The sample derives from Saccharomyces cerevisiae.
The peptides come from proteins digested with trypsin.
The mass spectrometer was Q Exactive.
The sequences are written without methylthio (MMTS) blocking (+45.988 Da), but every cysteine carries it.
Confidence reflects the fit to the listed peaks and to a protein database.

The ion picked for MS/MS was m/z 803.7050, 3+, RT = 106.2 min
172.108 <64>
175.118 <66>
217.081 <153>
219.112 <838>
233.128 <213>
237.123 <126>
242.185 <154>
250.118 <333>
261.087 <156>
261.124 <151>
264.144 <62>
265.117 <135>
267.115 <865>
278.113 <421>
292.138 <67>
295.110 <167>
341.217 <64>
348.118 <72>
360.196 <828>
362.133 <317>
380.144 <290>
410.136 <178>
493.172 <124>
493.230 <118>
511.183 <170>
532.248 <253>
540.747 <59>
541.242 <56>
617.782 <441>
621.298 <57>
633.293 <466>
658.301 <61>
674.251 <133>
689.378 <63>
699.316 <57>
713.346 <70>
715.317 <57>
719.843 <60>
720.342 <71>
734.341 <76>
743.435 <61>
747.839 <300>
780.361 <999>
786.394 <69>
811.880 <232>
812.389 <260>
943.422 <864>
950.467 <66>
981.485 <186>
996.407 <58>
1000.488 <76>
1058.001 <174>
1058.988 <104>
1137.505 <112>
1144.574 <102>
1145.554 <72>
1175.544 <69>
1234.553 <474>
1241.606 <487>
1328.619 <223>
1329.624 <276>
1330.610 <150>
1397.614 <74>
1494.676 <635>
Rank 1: YMDTYLKPYPGHYFTGDGAGR
Match confidence: very strong, 99%
Precursor error: +1.5 ppm
Bonds covered: 16 of 20
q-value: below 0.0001
Residues whose order the peaks leave open: Y1-M2, G16-D17, G18-G20
Marked peaks: y8 (780.361) | a2 (267.115) | y9 (943.422) | y4 (360.196) | y14 (1494.676) | y12 (1234.553) | y7 (633.293) | y12 2+ (617.782) | int(DTY-H2O) (362.133) | y14 2+ (747.839) | int(DTY) (380.144) | b11 (1329.624) | y15 2+ iso1 (812.389) | y6 (532.248) | y15 2+ (811.880) | int(PY-CO) (233.128) | b3 (410.136) | y19 2+ (1058.001) | b4 (511.183) | b2 (295.110) | int(LK) (242.185) | int(DT) (217.081) | int(PY) (261.124) | int(TY) (265.117) | b5 (674.251) | int(TY-CO) (237.123) | b4-H2O (493.172) | int(DTYL) (493.230) | y11 (1137.505) | y18 2+ (1000.488) | y13 (1397.614) | b9 (1175.544) | int(PGH) (292.138) | y1 (175.118) | y10 2+ (540.747) | y13 2+ (699.316) | int(PYPGHY) (715.317)